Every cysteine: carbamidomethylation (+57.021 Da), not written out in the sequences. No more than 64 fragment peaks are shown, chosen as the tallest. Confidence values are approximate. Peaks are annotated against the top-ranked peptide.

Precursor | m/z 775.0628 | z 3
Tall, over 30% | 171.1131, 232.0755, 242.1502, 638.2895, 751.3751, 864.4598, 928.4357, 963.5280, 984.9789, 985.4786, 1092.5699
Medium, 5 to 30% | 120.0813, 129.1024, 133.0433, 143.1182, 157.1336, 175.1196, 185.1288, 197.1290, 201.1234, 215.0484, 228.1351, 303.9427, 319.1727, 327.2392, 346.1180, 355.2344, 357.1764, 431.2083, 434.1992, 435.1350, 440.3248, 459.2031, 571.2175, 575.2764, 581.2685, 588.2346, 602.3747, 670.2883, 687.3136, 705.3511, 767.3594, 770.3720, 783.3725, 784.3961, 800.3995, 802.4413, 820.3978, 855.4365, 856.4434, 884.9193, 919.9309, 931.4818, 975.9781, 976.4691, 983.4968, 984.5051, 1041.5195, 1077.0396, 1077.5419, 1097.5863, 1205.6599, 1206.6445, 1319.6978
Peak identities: 175.1196 y1, 602.3747 y5, 575.2764 y10 2+, 705.3511 y12 2+, 820.3978 y14 2+, 884.9193 y15 2+, 928.4357 y16 2+, 984.9789 y17 2+, 1041.5195 y18 2+, 1077.0396 y19 2+, 171.1131 b2, 242.1502 b3, 355.2344 b4, 919.9309 y16-NH3 2+, 975.9781 y17-H2O 2+, 976.4691 y17-NH3 2+, 143.1182 a2, 327.2392 a4, 120.0813 imm. F, 133.0433 imm. C(cam), 985.4786 y17 2+ M+1, 1077.5419 y19 2+ M+1
First choice: GLAILSETEFLSCANDASIRR
Certainty: 0.99
Mods: only the fixed ones
Molecular formula: C98H163N29O34S
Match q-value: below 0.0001
Taxon: Mus musculus
Stretches of unproven order: G1-L2, T8-E9, F10-L11, S12-D16, A17-R20
Probable co-eluting peptide: ACNLEVILGFDGSR (2+, m/z 775.89): 232.0755 b2, 319.1727 y3, 346.1180 b3, 434.1992 y4, 459.2031 b4, 581.2685 y5, 638.2895 y6, 687.3136 b6, 751.3751 y7, 800.3995 b7, 864.4598 y8, 963.5280 y9, 1092.5699 y10, 1205.6599 y11, 1319.6978 y12

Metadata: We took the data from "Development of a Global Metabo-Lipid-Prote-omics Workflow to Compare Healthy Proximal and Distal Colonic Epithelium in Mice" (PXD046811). Source species: Mus musculus. Proteolytic enzyme: trypsin. Fragmentation by HCD; spectra measured on Q Exactive HF-X.